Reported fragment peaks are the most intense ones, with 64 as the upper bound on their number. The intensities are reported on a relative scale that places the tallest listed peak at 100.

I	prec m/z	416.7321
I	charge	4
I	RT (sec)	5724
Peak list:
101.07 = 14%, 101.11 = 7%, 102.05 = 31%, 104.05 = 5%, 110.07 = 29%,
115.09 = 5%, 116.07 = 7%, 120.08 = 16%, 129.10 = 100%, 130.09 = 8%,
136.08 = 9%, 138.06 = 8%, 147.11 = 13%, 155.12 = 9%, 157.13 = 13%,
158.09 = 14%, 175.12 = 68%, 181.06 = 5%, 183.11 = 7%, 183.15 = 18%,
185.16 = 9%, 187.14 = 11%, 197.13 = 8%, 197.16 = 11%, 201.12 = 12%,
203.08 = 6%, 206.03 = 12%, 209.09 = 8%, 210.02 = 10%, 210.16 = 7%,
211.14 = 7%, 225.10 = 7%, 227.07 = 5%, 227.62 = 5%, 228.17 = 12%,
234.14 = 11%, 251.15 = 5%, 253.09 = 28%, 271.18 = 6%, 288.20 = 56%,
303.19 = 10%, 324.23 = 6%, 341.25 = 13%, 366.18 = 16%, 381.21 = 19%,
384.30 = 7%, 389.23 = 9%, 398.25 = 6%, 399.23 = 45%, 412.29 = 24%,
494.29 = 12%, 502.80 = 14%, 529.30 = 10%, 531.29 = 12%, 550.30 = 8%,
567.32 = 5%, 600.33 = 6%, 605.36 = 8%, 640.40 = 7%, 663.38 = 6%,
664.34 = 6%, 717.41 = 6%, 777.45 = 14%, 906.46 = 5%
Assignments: 175.12 y1, 288.20 y2, 531.29 y4, 228.17 b2, 341.25 b3, 412.29 b4, 640.40 b6, 389.23 b7^2+, 502.80 b9^2+, 567.32 b10^2+, 158.09 y1-NH3, 271.18 y2-NH3, 398.25 y3-H2O, 399.23 y3-NH3, 210.16 b2-H2O, 211.14 b2-NH3, 324.23 b3-NH3, 101.11 a1, 384.30 a4, 366.18 int IDH, 101.07 imm(Q), 102.05 imm(E), 110.07 imm(H)
Peptide call: KVLAIDHLNEDQLR, confident, 99%
PTMs: none | Formula: C72H122N22O23 | Calculated monoisotopic mass: 1662.9053 Da | Error: -3.6 ppm | Explained intensity: 46% | Cleavages seen: 9 of 13 | Protein: Troponin T, cardiac muscle (TNNT2, P45379)

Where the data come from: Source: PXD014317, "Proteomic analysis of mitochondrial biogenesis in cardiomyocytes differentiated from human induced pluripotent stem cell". The study's record names Homo sapiens and Mus musculus. The sample was digested using trypsin. Spectra were acquired on Q Exactive.